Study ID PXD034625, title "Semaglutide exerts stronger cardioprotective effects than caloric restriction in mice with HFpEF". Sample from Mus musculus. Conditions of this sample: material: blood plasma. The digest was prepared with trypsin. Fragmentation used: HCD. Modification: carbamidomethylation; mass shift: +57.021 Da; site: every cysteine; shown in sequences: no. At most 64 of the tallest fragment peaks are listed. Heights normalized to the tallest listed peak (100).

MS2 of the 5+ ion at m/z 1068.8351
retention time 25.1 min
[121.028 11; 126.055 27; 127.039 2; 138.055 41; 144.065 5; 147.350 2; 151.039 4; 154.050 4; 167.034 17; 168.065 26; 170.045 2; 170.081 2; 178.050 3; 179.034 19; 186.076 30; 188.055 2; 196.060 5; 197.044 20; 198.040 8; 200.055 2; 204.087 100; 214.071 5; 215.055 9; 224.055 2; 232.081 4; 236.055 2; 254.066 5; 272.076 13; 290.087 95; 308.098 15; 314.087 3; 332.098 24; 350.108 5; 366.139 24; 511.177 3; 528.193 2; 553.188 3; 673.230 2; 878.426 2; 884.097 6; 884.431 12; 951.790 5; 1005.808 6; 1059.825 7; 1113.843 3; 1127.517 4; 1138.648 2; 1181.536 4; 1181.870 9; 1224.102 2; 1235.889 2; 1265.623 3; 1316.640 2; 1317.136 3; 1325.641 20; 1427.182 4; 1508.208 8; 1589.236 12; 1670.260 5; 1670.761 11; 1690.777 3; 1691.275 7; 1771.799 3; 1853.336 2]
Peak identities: no ion series assigned
Suggested sequence: no reliable match
Neutral mass: 5339.139 Da